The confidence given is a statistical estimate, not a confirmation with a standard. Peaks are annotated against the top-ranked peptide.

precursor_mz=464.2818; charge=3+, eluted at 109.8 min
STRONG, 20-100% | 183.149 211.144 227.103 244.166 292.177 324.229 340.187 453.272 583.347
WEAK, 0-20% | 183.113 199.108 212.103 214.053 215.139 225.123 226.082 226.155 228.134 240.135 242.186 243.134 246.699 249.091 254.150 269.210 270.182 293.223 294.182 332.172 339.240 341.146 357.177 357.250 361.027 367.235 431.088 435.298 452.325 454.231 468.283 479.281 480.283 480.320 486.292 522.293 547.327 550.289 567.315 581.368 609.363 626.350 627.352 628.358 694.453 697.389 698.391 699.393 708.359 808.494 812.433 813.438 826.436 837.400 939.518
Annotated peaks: y_2 +PK at 244.166; y_3 +I at 357.250; y_4 +E at 486.292; y_5 +P at 583.347; y_5++ at 292.177; y_6 +N at 697.389; y_7 +E at 826.436; y_8 +L at 939.518; b_2 +LK at 242.186; b_3 +P at 339.240; b_4 +L at 452.325; b_6 +LE at 694.453; b_7 +N at 808.494; y_2-H2O at 226.155; y_4-H2O at 468.283; b_4-NH3 at 435.298; PL-CO internal at 183.149; PE-CO internal at 199.108; PL internal at 211.144; NP internal at 212.103; LE-CO internal at 215.139; LE-H2O internal at 225.123; PE internal at 227.103; LE internal at 243.134; PLL internal at 324.229; PEI internal at 340.187; ENP internal at 341.146; LEN internal at 357.177; PLLE internal at 453.272; LENP internal at 454.231; PLLEN internal at 567.315
First choice: LKPLLENPEIPK
Probability: 99%
Also possible: nothing close
PTMs: none
Molecular formula: C65H111N15O18
Monoisotopic mass: 1389.8232 Da
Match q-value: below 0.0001
Species: Chlorobaculum tepidum
Observed mass: 1389.824 Da

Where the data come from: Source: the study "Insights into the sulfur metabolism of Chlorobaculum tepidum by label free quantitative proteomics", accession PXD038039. The specimen is from Chlorobaculum tepidum TLS. Recorded for this sample: material: whole cell lysate; time: 40 hours post incubation. Peptides were produced with trypsin as the protease. Dissociation method: HCD.